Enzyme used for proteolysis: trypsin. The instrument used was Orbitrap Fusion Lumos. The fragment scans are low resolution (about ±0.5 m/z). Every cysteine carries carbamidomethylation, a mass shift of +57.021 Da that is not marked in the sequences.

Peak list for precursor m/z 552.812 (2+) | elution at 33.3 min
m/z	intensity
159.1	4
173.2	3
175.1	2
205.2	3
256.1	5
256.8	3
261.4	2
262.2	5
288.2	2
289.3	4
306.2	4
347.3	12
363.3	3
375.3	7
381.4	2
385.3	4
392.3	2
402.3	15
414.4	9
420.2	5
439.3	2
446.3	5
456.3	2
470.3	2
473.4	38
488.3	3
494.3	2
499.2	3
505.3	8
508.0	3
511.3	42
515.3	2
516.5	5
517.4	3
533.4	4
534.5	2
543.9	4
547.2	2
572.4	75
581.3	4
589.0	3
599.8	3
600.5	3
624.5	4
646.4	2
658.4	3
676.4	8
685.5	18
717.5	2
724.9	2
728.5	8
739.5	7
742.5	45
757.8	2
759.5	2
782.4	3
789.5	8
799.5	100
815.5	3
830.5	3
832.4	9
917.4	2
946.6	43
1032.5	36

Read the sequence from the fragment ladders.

Given a precursor m/z of 552.812 and a charge of 2+, the neutral mass equals 1103.609 Da.

y ladder (C-terminus first), start = water + proton (19.018):
y1 175.1: +156.1 = R
y2 289.3: +114.2 = N
y3 402.3: +113.0 = L/I
y4 473.4: +71.1 = A
y5 572.4: +99.0 = V
y6 685.5: +113.1 = L/I
y7 742.5: +57.0 = G
y8 799.5: +57.0 = G
y9 946.6: +147.1 = F
MH+ exceeds the last y ion by 158.0, corresponding to possibly A + S, or G + T (order not shown)

b ladder, starting at 1.007 for a proton, read from the N-terminus:
b2 159.1: +158.1 = possibly A + S, or G + T (order not shown)
b3 306.2: +147.1 = F
b(n) 420.2: +114.0 = perhaps N, or G + G
b(n) 533.4: +113.2 = L/I

That gives [gap 158.1]FGGLVALNR; these steps do not settle the rest. L is written for L/I.

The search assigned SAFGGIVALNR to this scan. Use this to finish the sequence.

- SA: calculated 158.069, observed 158.1
Whole peptide: calculated 1103.609 Da, measured 1103.609.

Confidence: very high
Peak identities: 799.5: y(8) | 572.4: y(5) | 742.5: y(7) | 946.6: y(9) | 473.4: y(4) | 685.5: y(6) | 402.3: y(3) | 505.3: a(6) | 420.2: b(5) | 289.3: y(2) | 159.1: b(2) | 306.2: b(3) | 385.3: y(3)-NH3 | 533.4: b(6) | 782.4: y(8)-NH3 | 175.1: y(1) | 515.3: b(6)-H2O | 456.3: y(4)-NH3 | 392.3: a(5) | 288.2: b(3)-H2O